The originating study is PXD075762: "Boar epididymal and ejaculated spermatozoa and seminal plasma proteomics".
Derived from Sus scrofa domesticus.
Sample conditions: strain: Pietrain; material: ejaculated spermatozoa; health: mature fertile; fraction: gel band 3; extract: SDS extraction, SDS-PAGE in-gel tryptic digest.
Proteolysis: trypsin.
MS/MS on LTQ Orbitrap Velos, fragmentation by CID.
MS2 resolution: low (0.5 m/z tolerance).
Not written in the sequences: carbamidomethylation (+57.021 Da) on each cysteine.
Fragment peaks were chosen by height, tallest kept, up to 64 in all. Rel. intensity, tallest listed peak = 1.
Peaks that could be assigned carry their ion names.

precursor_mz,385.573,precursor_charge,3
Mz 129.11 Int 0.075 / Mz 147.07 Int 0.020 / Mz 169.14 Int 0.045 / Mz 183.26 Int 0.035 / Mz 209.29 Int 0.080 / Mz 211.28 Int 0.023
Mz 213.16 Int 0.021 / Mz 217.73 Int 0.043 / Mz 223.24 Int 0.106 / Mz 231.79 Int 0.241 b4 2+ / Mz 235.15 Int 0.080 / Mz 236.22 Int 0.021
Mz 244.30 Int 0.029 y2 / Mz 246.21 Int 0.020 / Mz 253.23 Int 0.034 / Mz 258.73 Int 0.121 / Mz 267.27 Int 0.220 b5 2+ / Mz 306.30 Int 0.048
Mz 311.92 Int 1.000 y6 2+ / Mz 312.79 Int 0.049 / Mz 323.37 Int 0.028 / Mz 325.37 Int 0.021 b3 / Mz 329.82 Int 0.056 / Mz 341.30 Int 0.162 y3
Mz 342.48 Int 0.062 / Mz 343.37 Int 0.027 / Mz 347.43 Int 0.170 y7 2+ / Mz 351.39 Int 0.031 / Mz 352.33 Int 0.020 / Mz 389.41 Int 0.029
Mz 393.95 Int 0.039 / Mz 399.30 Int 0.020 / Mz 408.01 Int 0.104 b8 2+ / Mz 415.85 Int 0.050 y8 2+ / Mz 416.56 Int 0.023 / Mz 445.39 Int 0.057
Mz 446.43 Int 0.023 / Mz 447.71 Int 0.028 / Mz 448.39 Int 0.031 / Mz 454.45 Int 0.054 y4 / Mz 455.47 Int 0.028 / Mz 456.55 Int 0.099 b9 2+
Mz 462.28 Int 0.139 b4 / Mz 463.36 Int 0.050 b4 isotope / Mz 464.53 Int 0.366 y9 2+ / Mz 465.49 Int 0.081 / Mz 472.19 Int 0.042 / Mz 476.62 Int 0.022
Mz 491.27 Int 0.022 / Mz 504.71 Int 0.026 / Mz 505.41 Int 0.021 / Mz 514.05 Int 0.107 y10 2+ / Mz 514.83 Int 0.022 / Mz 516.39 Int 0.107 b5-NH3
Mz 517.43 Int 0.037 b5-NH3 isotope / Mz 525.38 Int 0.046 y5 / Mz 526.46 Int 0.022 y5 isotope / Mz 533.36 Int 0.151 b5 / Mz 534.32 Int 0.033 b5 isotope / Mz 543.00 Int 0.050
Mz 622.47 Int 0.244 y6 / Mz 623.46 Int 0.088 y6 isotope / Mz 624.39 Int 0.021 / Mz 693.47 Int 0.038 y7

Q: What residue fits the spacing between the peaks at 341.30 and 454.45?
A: The step is 113.15; leucine or isoleucine (L/I) has residue mass 113.08 and matches it.

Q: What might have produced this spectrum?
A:
#1 KVPHAPAIPPK (confidence 0.99)

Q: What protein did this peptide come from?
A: Golgi associated RAB2 interactor family member 5B (A0A4X1UEF3), residues 499 to 509 (not unique: other genes encoding it, 1).